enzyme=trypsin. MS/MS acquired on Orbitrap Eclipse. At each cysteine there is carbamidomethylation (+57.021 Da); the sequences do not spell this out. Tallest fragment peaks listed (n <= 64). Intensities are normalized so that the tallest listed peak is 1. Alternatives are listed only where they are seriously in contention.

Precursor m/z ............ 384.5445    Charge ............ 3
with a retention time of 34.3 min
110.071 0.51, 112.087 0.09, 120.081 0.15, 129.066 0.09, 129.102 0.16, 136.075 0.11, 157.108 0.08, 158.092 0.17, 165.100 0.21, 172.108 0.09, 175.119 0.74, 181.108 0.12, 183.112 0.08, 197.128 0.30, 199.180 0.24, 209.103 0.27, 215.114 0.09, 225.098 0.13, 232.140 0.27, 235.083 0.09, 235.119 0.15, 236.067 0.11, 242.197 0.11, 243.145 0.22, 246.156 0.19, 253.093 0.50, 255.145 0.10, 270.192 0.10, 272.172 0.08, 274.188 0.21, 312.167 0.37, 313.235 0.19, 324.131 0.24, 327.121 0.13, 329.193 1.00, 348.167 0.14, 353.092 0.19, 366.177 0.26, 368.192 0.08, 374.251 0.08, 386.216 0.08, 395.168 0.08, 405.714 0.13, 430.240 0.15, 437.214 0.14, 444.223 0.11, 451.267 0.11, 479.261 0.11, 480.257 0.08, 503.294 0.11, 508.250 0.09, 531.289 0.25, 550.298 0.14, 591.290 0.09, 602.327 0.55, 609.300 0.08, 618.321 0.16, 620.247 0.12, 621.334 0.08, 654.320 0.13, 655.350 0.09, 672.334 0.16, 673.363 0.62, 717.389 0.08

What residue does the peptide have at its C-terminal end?
It is arginine (R).

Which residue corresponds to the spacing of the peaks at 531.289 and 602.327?
The separation is 71.038, consistent with alanine (A) at residue mass 71.037.

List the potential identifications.
LLDHAATTPGR [99%]

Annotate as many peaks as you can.
175.119 (y1), 232.140 (y2), 329.193 (y3), 165.100 (y3++), 430.240 (y4), 531.289 (y5), 602.327 (y6), 673.363 (y7), 405.714 (y8++), 479.261 (b4), 550.298 (b5), 621.334 (b6), 157.108 (y1-H2O), 158.092 (y1-NH3), 215.114 (y2-NH3), 312.167 (y3-NH3), 655.350 (y7-H2O), 199.180 (a2), 451.267 (a4), 181.108 (internal HA-CO), 209.103 (internal HA), 225.098 (internal DH-CO), 253.093 (internal DH), 324.131 (internal DHA), 366.177 (internal LDH), 395.168 (internal DHAA), 437.214 (internal LDHA), 110.071 (imm(H)), 112.087 (imm(R-NH3))

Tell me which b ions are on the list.
b4, b5 and b6.

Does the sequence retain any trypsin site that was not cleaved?
No missed cleavages.